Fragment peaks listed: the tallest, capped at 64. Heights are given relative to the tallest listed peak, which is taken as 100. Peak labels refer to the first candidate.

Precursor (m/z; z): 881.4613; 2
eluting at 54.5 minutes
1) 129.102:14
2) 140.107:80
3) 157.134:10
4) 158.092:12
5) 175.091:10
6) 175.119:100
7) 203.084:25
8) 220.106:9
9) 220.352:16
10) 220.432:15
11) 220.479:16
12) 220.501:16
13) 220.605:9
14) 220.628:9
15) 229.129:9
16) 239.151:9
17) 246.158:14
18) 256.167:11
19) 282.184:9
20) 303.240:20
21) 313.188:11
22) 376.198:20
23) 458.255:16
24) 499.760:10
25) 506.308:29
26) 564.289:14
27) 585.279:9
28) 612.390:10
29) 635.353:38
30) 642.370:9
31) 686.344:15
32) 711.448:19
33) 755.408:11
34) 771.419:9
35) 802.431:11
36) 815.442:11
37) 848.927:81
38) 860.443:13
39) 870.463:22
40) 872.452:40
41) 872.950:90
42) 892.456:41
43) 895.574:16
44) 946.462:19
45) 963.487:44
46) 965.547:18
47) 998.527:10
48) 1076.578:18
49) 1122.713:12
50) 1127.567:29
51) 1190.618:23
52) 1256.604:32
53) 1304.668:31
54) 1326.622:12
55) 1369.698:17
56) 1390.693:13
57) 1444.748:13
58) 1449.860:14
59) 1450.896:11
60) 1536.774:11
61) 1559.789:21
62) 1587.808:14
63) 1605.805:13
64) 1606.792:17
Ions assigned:
- 158.092: y1-NH3
- 175.091: a2
- 175.119: y1
- 203.084: b2
- 229.129: y2-NH3
- 246.158: y2
- 313.188: internal-LAGA
- 376.198: y3-NH3
- 458.255: b4
- 499.760: b10^2
- 506.308: y4
- 564.289: b11^2
- 635.353: y5
- 686.344: b6
- 771.419: y14-H2O^2
- 870.463: b8
- 872.452: precursor-H2O^2
- 872.950: precursor-NH3^2
- 892.456: y8
- 946.462: y9-NH3
- 963.487: y9
- 998.527: b10
- 1076.578: y10
- 1127.567: b11
- 1190.618: y11
- 1256.604: b12
- 1304.668: y12
- 1369.698: b13
- 1587.808: b15
What it could be:
1. MAVRNNLAGAEELFAR [almost certain, 99%]
Mods: none
Elemental formula: C75H124N24O23S
Precursor mass error: +5.0 ppm
Intensity explained: 56%
Backbone bonds with an ion: 12 of 15
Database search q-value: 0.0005
Protein's organism: Homo sapiens
Precursor neutral mass: 1760.908 Da
Order not shown by the fragments: M1-A2, V3-R4, G9-A10

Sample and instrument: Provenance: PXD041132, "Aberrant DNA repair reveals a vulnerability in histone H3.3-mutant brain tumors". The sample material stems from Homo sapiens. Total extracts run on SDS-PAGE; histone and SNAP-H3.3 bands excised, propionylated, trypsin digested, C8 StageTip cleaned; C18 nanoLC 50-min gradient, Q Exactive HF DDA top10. Recorded for this sample: strain: U2OS; material: cells (histone gel bands from total extract). The protease here was trypsin. Tandem mass spectra were obtained on Q Exactive HF by means of HCD fragmentation.